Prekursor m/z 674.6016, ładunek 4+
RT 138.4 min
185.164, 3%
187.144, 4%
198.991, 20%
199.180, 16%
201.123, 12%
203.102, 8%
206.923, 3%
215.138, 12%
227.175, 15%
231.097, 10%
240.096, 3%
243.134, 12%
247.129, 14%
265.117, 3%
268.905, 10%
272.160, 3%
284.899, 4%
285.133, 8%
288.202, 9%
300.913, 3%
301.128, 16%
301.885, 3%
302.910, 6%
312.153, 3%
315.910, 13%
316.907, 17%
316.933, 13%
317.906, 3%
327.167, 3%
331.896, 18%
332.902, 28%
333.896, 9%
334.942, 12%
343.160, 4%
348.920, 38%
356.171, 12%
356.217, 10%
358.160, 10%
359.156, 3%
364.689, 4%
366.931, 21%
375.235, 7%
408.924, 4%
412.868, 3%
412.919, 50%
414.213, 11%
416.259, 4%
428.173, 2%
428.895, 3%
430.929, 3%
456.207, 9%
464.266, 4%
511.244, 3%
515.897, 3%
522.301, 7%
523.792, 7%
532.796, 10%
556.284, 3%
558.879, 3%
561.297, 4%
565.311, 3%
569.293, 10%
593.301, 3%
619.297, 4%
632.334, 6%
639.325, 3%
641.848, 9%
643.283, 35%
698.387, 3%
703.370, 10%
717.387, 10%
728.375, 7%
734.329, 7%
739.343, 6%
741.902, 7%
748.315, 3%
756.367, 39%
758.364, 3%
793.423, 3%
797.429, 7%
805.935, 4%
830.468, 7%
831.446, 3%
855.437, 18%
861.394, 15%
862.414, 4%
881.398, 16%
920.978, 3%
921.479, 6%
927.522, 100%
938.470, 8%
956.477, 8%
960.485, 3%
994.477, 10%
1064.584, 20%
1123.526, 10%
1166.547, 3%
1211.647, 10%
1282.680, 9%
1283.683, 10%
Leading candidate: YHLNDIVTEQSIAFHPLTAEQLR
Conf.: 99%
Calculated monoisotopic mass: 2694.3766 Da; Precursor mass error: +0.3 ppm; Source protein: Importin beta-like protein KAP120 (KAP120, Q02932); Taxon: Saccharomyces cerevisiae; Observed mass: 2694.377 Da
Fragment matches:
m/z 927.522: y8
m/z 756.367: b6
m/z 643.283: b5
m/z 1064.584: y9
m/z 855.437: b7
m/z 301.128: b2
m/z 356.171: int AFH
m/z 414.213: b3
m/z 532.796: y9²⁺
m/z 1211.647: y10
m/z 717.387: y6
m/z 1283.683: y11 isotope
m/z 641.848: y11²⁺
m/z 1282.680: y11
m/z 288.202: y2
m/z 956.477: b8
m/z 938.470: b8-H2O
m/z 523.792: y9-H2O²⁺
m/z 830.468: y7
m/z 797.429: y14-NH3²⁺
m/z 741.902: y13²⁺
m/z 728.375: a6
m/z 739.343: b6-NH3
m/z 464.266: y8²⁺
m/z 343.160: int LND
m/z 805.935: y14²⁺
m/z 416.259: y3
m/z 698.387: y12²⁺
m/z 359.156: int TEQ
m/z 272.160: int SIA
m/z 920.978: y16²⁺

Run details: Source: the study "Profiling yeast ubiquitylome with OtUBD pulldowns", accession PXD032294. The material is from Saccharomyces cerevisiae. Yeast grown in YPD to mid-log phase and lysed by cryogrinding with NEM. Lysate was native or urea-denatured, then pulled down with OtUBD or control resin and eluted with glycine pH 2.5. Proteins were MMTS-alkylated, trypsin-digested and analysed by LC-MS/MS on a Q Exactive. Recorded for this sample: material: whole cell lysate, affinity pulldown eluate; medium: YPD; time: mid-exponential phase. The sample was digested using trypsin. MS/MS acquired on Q Exactive.